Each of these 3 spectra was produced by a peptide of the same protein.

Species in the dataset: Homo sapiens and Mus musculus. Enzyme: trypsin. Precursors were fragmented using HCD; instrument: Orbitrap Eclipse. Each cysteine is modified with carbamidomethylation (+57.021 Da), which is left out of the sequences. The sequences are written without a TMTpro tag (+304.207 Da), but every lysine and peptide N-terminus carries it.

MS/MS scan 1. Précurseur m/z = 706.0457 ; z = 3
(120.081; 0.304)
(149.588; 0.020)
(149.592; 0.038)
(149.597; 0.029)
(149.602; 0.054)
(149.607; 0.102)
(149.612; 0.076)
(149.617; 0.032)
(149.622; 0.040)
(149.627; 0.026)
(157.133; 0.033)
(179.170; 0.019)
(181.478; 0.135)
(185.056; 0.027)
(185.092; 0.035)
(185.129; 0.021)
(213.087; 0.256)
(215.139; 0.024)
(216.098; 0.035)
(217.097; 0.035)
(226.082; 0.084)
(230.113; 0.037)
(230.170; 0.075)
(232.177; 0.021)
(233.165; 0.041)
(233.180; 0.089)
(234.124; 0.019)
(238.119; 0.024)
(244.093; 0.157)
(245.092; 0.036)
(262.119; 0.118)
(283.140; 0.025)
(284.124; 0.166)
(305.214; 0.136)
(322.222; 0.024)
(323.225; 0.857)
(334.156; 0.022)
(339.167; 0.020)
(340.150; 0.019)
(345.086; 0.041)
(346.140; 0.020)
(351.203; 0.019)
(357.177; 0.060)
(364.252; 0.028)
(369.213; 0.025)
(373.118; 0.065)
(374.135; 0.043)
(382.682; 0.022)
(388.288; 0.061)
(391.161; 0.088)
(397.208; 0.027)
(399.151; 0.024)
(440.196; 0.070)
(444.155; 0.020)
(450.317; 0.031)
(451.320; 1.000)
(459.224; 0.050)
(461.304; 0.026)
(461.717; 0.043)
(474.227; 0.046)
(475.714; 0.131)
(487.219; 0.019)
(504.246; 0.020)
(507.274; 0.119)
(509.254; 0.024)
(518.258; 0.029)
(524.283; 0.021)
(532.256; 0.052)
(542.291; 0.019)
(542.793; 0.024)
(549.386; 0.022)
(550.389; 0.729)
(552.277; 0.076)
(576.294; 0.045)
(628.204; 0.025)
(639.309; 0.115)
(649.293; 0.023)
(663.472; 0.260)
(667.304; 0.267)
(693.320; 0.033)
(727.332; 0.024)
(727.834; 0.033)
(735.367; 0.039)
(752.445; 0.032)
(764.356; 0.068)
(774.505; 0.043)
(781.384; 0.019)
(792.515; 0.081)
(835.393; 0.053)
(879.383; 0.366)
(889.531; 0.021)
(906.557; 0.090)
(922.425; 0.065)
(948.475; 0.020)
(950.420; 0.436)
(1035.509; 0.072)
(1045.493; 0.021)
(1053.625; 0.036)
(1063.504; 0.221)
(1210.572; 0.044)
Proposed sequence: DSCPDALFNELVK
Estimated confidence: 99%
Fragment ions: 120.08 (immonium F); 157.13 (AL-CO internal); 185.09 (PD-CO internal); 185.13 (AL internal); 213.09 (PD internal); 216.10 (NE-CO internal); 226.08 (NE-H2O internal); 234.12 (FN-CO internal); 244.09 (NE internal); 262.12 (FN internal); 284.12 (PDA internal); 305.21 (intact tag); 339.17 (NEL-H2O internal); 357.18 (NEL internal); 373.12 (CPD internal); 391.16 (FNE internal); 397.21 (PDAL internal); 444.16 (CPDA internal); 451.32 (y1+); 504.25 (LFNE internal); 507.27 (b2+); 550.39 (y2+); 639.31 (a3+); 649.29 (b3-H2O+); 663.47 (y3+); 667.30 (b3+); 764.36 (b4+); 774.51 (y4-H2O+); 792.52 (y4+); 879.38 (b5+); 889.53 (y5-NH3+); 906.56 (y5+); 922.43 (a6+); 950.42 (b6+); 1035.51 (a7+); 1045.49 (b7-H2O+); 1053.63 (y6+); 1063.50 (b7+); 1210.57 (b8+)

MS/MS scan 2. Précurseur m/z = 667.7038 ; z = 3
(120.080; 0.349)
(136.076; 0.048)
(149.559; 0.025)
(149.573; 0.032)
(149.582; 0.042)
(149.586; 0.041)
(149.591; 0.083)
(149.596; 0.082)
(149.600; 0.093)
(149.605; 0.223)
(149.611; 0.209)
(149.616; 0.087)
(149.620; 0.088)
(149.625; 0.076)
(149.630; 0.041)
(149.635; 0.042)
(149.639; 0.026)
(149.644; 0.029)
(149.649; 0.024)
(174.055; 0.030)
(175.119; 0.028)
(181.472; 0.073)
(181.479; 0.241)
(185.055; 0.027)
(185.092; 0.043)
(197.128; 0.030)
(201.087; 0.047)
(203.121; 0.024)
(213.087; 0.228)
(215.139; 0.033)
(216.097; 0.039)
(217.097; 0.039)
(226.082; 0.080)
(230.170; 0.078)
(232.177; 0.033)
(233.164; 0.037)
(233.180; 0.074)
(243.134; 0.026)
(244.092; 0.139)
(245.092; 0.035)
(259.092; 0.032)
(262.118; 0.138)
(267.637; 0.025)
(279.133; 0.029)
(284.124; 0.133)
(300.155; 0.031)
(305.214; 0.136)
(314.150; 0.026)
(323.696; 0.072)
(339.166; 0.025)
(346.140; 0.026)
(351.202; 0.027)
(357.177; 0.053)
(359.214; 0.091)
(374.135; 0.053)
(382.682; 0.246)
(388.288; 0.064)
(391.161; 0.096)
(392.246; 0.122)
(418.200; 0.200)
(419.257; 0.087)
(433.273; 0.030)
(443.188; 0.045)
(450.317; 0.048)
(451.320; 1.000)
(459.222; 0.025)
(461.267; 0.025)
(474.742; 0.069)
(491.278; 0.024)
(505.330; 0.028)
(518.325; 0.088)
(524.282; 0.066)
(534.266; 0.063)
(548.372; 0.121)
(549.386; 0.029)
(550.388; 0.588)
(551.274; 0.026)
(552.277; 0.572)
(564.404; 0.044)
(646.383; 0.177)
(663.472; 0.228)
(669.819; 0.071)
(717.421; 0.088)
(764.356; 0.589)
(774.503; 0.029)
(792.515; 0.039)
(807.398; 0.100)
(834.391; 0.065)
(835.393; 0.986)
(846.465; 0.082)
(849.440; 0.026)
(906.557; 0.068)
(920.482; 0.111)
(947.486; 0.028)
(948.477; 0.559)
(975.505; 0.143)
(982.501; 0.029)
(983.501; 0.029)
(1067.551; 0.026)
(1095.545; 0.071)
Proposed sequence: SCPDALFNELVK
Estimated confidence: 99%
Fragment ions: 120.08 (immonium F); 185.09 (PD-CO internal); 213.09 (PD internal); 215.14 (EL-CO internal); 216.10 (NE-CO internal); 226.08 (NE-H2O internal); 243.13 (EL internal); 244.09 (NE internal); 262.12 (FN internal); 284.12 (PDA internal); 300.16 (DAL internal); 305.21 (intact tag); 339.17 (NEL-H2O internal); 357.18 (NEL internal); 391.16 (FNE internal); 392.25 (b1+); 451.32 (y1+); 524.28 (a2+); 534.27 (b2-H2O+); 550.39 (y2+); 552.28 (b2+); 663.47 (y3+); 764.36 (b4+); 774.50 (y4-H2O+); 792.52 (y4+); 807.40 (a5+); 835.39 (b5+); 906.56 (y5+); 920.48 (a6+); 948.48 (b6+); 1067.55 (a7+); 1095.55 (b7+)

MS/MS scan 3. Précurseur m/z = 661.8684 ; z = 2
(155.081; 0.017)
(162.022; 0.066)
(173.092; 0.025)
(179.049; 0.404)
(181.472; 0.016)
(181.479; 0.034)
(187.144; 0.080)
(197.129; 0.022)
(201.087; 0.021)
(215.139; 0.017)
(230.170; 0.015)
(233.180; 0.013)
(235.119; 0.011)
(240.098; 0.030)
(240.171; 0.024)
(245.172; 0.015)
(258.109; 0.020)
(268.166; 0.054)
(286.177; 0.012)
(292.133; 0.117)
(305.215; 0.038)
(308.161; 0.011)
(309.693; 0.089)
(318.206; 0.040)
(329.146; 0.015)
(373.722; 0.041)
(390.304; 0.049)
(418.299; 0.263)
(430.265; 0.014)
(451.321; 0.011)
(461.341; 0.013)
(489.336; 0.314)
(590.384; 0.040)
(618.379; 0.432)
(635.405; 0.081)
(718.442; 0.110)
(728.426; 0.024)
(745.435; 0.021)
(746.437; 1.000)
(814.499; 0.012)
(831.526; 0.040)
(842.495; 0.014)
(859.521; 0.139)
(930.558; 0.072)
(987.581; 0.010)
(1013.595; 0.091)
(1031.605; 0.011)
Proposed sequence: LAEQIATLC
Estimated confidence: 99%
Fragment ions: 155.08 (AT-H2O internal); 173.09 (AT internal); 179.05 (y1+); 187.14 (TL-CO internal); 197.13 (TL-H2O internal); 201.09 (AE internal); 215.14 (TL internal); 240.10 (EQ-H2O internal); 258.11 (EQ internal); 268.17 (IAT-H2O internal); 286.18 (IAT internal); 292.13 (y2+); 305.22 (intact tag); 329.15 (AEQ internal); 390.30 (a1+); 418.30 (b1+); 461.34 (a2+); 489.34 (b2+); 590.38 (a3+); 618.38 (b3+); 718.44 (a4+); 728.43 (b4-H2O+); 746.44 (b4+); 831.53 (a5+); 842.50 (b5-NH3+); 859.52 (b5+); 930.56 (b6+); 1013.60 (b7-H2O+); 1031.61 (b7+)

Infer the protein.
Syntaxin-binding protein 1 (STXBP1, P61764, Homo sapiens).

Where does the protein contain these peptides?
DSCPDALFNELVK (108-120), SCPDALFNELVK (109-120), LAEQIATLC (172-180).

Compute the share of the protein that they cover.
Covered: 22 of 594 residues = 4%.